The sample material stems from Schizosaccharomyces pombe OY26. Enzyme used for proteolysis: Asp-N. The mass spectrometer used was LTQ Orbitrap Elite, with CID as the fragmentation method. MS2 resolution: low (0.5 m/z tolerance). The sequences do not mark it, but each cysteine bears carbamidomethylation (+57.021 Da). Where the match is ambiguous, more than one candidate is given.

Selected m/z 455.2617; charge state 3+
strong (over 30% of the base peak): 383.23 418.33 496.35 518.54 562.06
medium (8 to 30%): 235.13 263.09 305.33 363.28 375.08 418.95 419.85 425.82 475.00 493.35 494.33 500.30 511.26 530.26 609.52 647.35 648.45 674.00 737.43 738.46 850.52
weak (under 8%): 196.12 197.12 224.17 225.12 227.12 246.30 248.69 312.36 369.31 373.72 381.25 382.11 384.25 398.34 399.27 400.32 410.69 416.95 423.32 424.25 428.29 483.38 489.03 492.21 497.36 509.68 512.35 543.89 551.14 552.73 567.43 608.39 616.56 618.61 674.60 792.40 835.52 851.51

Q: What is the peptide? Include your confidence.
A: QLSSLPELLHRA
Certainty: very strong, 99%

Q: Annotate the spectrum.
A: b2-H2O at 224.17; b2-NH3 at 225.12; y2 at 246.30; y10^3 at 375.08; y3 at 383.23; y3 M+1 at 384.25; y7^2 at 418.33; b11^3 or b8-H2O^2 at 425.82; y8^2 at 475.00; y4 at 496.35; y4 M+1 at 497.36; b5-H2O at 511.26; y9^2 at 518.54; y10^2 at 562.06; y5 at 609.52; y11^2 at 618.61; b7-H2O at 737.43; y7 at 835.52; b8-H2O at 850.52

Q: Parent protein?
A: Putative D-3-phosphoglycerate dehydrogenase (SPCC364.07, P87228), residues 237 to 248.

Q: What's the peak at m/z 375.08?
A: The identity of the m/z 375.08 peak is y10^3: the last 10 residues (SSLPELLHRA), charge 3+.

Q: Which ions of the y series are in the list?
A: y2, y3, y4, y5, y7, y8, y9, y10 and y11.